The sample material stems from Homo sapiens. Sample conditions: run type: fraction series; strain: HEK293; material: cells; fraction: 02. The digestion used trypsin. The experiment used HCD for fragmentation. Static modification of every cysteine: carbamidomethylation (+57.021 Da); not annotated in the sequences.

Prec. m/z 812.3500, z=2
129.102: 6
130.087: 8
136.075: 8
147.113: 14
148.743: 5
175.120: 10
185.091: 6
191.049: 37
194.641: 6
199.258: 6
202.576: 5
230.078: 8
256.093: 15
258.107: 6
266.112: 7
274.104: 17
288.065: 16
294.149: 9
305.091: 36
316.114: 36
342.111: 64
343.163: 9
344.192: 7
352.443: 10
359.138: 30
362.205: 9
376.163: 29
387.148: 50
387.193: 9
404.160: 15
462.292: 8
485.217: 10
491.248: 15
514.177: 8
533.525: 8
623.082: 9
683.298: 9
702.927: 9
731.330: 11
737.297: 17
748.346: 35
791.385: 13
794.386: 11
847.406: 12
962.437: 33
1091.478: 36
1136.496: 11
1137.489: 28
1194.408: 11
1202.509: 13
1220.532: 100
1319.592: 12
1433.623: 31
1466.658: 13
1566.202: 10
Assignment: (carb)-M(ox)NVEEDVQEEQSK [0.99]
Molecular formula: C63H102N18O30S | Theoretical neutral mass: 1622.6730 Da | Mass error: +7.7 ppm | Matched intensity: 56% | Backbone bonds with an ion: 10 of 12 | Species: Homo sapiens | Precursor neutral mass: 1622.685 Da | Order not shown by the fragments: Q8-E9, Q11-S12
Identified fragments: 147.113 is y1 +K, 362.205 is y3 +QS, 491.248 is y4 +E, 748.346 is y6 +QE, 847.406 is y7 +V, 962.437 is y8 +D, 1091.478 is y9 +E, 1220.532 is y10 +E, 1319.592 is y11 +V, 1433.623 is y12 +N, 191.049 is b1 +(carb)-M(ox), 305.091 is b2 +N, 404.160 is b3 +V, 129.102 is y1-H2O, 130.087 is y1-NH3, 344.192 is y3-H2O, 731.330 is y6-NH3, 1202.509 is y10-H2O, 288.065 is b2-NH3, 376.163 is a3, 258.107 is int(QE), 343.163 is int(NVE), 387.148 is int(QEE)